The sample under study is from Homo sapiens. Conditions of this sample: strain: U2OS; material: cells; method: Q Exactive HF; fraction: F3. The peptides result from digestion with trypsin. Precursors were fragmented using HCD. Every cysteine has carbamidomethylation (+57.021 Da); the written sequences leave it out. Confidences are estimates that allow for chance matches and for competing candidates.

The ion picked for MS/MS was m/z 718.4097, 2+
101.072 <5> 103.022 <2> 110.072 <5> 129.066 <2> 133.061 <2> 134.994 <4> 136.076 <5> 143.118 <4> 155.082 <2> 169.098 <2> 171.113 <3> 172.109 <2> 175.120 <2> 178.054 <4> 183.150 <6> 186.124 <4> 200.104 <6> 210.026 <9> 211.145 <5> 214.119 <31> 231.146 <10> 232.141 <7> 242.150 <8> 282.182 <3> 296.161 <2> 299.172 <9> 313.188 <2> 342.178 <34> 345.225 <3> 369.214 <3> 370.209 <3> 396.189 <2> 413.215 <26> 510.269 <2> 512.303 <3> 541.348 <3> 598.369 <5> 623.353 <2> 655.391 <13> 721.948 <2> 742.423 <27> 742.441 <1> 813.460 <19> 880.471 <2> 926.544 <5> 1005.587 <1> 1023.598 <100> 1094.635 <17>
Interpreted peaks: 175.120 y1 +R; 232.141 y2 +G; 345.225 y3 +L; 541.348 y5 +PV; 598.369 y6 +G; 655.391 y7 +G; 742.423 y8 +S; 813.460 y9 +A; 926.544 y10 +L; 1023.598 y11 +P; 512.303 y11^2; 1094.635 y12 +A; 214.119 b2 +(+43.01)-GL; 342.178 b3 +Q; 413.215 b4 +A; 510.269 b5 +P; 623.353 b6 +L; 1005.587 y11-H2O; 396.189 b4-NH3; 186.124 a2; 143.118 int LG-CO; 155.082 int GP; 169.098 int AP; 171.113 int LG; 172.109 int QA-CO; 183.150 int PL-CO; 200.104 int QA; 211.145 int PL; 242.150 int LQ; 282.182 int APL; 313.188 int LQA; 369.214 int PLAS; 101.072 Imm-Q
Sequences that fit:
  (+43.01)-GLQAPLASGGPVLGR (prob. 99%)
Formula: C62H106N20O19
Precursor error: +7.3 ppm
Share of listed intensity explained: 85%
Bonds covered: 12 of 14
Source protein: Protein naked cuticle homolog 1 (NKD1, Q969G9)
Protein positions: 415-429
Species: Homo sapiens
Measured neutral mass: 1434.805 Da